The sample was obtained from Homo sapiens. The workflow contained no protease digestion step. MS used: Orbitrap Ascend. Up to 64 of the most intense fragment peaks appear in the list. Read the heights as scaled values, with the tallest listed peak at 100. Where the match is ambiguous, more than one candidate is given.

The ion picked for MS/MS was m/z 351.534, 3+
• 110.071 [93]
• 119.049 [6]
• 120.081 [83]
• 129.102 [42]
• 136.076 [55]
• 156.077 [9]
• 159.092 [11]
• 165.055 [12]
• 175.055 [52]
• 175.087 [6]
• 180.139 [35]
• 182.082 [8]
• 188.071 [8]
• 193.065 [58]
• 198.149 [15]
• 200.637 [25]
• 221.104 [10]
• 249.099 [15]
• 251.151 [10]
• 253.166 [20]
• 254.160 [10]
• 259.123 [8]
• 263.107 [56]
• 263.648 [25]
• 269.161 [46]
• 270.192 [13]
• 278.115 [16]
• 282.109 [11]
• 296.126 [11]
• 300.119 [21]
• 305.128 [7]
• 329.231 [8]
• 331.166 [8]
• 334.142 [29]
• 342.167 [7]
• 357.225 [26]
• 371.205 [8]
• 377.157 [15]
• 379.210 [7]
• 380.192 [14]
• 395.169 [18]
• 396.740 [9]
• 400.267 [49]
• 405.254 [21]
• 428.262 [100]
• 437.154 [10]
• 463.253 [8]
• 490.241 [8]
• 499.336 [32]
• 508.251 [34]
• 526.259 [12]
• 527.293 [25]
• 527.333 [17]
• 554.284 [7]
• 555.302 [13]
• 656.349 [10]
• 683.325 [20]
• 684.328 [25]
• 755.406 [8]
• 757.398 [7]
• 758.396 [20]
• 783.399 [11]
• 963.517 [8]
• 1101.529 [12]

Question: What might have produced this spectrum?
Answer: IRSAVEQHL [99%]

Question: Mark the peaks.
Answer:
imm H 110.071
y(2)-H2O 251.151
b(2)-NH3 253.166
y(2) 269.161
b(2) 270.192
a(3) 329.231
b(3) 357.225
int(EQH-H2O) 377.157
y(3)-H2O 379.210
y(3)-NH3 380.192
int(EQH) 395.169
a(4) 400.267
b(4) 428.262
a(5) 499.336
y(4)-H2O 508.251
y(4) 526.259
b(5) 527.333
y(7) 783.399

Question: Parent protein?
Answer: Protein FAM13A (FAM13A, O94988), residues 370 to 378.

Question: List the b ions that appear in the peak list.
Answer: b2, b3, b4 and b5.

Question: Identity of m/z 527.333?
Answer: At m/z 527.333: b(5), corresponding to the first 5 residues (IRSAV), charge 1+.